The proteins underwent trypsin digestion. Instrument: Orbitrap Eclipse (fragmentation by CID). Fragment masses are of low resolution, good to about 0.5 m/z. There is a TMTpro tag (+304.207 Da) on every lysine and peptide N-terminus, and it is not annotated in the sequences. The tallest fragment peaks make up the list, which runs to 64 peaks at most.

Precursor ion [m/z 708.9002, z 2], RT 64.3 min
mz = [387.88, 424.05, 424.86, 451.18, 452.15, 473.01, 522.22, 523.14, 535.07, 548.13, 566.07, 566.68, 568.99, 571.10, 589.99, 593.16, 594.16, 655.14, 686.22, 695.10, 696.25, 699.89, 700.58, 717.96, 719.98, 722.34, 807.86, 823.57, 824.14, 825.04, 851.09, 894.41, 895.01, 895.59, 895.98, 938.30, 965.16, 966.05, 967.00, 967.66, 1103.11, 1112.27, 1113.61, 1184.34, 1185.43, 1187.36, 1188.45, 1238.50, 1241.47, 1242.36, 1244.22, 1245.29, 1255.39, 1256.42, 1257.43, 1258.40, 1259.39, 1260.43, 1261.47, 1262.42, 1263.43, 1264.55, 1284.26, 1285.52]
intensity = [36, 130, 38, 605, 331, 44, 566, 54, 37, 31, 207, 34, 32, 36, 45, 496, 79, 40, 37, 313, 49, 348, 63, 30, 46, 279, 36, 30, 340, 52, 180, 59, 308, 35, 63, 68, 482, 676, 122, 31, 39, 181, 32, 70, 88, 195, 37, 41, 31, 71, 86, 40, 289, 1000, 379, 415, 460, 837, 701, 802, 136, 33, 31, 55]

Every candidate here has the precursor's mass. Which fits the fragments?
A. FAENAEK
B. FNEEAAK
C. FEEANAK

B fits best. How many b and y ions does each candidate match? 6 for A, 12 for B and 6 for C.

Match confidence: secure
Annotation: a1 at 424.05, y1 at 451.18, y2 at 522.22, y2 isotope at 523.14, b2-H2O at 548.13, b2 at 566.07, y3 at 593.16, y3 isotope at 594.16, b3 at 695.10, b3 isotope at 696.25, parent-H2O 2+ at 699.89, y4 at 722.34, b4 at 824.14, b4 isotope at 825.04, y5 at 851.09, b5 at 895.01, a6 at 938.30, y6 at 965.16, b6 at 966.05, b6 isotope at 967.00